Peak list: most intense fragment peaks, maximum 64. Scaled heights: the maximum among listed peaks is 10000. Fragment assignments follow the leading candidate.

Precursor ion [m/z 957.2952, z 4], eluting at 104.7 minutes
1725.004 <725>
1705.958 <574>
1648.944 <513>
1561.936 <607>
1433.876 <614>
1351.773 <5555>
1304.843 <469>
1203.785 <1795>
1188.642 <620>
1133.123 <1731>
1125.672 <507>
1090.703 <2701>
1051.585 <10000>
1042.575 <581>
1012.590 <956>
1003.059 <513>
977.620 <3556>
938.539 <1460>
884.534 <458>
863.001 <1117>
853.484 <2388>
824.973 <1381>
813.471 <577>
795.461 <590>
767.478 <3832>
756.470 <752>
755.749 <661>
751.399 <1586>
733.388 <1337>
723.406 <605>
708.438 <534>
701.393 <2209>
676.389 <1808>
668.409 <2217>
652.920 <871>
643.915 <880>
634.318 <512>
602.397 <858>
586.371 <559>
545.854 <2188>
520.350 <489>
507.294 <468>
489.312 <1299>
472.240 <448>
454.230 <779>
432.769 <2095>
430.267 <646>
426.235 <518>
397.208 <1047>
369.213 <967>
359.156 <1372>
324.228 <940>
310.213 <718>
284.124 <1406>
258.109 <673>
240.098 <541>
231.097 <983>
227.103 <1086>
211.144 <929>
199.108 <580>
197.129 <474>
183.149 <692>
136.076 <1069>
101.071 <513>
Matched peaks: y4 = 430.267 | y5 +R = 586.371 | y7 +GI = 756.470 | y8 +Q = 884.534 | y10 +GA = 1012.590 | y11 +L = 1125.672 | y13 +PE = 1351.773 | y13 2+ = 676.389 | y16 +PTV = 1648.944 | y16 2+ = 824.973 | y17 +G = 1705.958 | y17 2+ = 853.484 | y19 2+ +GL = 938.539 | y20 2+ +E = 1003.059 | y21 2+ +P = 1051.585 | y21 3+ = 701.393 | y22 2+ +Y = 1133.123 | y22 3+ = 755.749 | b6 = 668.409 | b7 +V = 767.478 | b8 2+ +P = 432.769 | b9 +I = 977.620 | b9 2+ = 489.312 | b10 +L = 1090.703 | b10 2+ = 545.854 | b11 +L = 1203.785 | b11 2+ = 602.397 | b12 +T = 1304.843 | b12 2+ = 652.920 | b13 +E = 1433.876 | b14 +Q = 1561.936 | b15 +Y = 1725.004 | b15 2+ = 863.001 | y21-H2O 2+ = 1042.575 | b12-H2O 2+ = 643.915 | b13-H2O 2+ = 708.438 | internal PI-CO = 183.149 | internal VP = 197.129 | internal PT = 199.108 | internal PI = 211.144 | internal PE = 227.103 | internal TE = 231.097 | internal EQ-H2O = 240.098 | internal EQ = 258.109 | internal PEG = 284.124 | internal VPI = 310.213 | internal PIL = 324.228 | internal TEQ = 359.156 | internal LGPT = 369.213 | internal PEGL = 397.208 | internal PEGLG = 454.230 | internal LTEQ = 472.240 | immonium Q = 101.071 | immonium Y = 136.076
Top hit: VARLLDVPILLTEQYPEGLGPTVPELGAQGIRPVSK (0.99)
Modifications: none
Theoretical neutral mass: 3825.1404 Da
Explained intensity: 91%
Bonds covered: 21 of 35
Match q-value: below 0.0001
Protein match: Isochorismatase domain-containing protein 2A (Isoc2a, P85094)
Position in protein: 47-82
Species: Mus musculus
Observed mass: 3825.152 Da
Residues whose order the peaks leave open: V1-D6, G18-L19, P21-V23, P24-E25, G27-A28, G30-I31, P33-K36

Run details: In terms of species, the sample is from Mus musculus. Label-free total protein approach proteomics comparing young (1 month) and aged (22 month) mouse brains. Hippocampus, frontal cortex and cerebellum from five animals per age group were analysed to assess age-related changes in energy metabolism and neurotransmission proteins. Sample details: strain: C57BL/10J; extract: SDS lysate, MED FASP LysC and trypsin digest. The proteins were cleaved with trypsin. Acquired on Q Exactive HF with HCD.